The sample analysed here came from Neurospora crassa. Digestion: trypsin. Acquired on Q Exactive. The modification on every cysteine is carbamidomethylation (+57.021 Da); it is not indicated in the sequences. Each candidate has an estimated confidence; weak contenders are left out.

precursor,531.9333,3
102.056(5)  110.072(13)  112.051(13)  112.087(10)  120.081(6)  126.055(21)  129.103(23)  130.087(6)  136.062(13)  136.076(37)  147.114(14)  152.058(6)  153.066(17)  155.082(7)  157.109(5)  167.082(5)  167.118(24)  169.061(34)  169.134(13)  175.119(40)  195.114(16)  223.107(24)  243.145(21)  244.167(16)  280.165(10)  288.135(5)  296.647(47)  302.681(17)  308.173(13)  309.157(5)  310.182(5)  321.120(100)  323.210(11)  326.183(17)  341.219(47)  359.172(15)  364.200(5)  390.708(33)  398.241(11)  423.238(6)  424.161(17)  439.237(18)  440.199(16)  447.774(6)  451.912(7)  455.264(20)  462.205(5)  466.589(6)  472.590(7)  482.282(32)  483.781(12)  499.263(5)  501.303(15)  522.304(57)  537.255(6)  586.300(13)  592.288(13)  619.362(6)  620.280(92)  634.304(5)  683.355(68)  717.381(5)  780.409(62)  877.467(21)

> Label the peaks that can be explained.
147.114 -> y1 +K, 244.167 -> y2 +P, 341.219 -> y3 +P, 398.241 -> y4 +G, 455.264 -> y5 +G, 586.300 -> y6 +M, 683.355 -> y7 +P, 780.409 -> y8 +P, 390.708 -> y8 2+, 877.467 -> y9 +P, 439.237 -> y9 2+, 243.145 -> b2 +KN, 424.161 -> b3 +T[Phospho], 620.280 -> b5 +PV, 359.172 -> b6 2+ +P, 129.103 -> y1-H2O, 130.087 -> y1-NH3, 323.210 -> y3-H2O, 326.183 -> b3-H3PO4, 423.238 -> b4-H3PO4, 522.304 -> b5-H3PO4, 619.362 -> b6-H3PO4, 310.182 -> b6-H3PO4 2+, 592.288 -> a5, 155.082 -> internal GP, 167.118 -> internal PP-CO, 195.114 -> internal PP, 309.157 -> internal GGPP, 440.199 -> internal PPMGG

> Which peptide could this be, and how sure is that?
KNT[Phospho]PVPPPPMGGPPK
Conf.: 99%
Also possible: nothing close

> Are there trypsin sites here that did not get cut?
No cut occurred after K1, so the count is 1.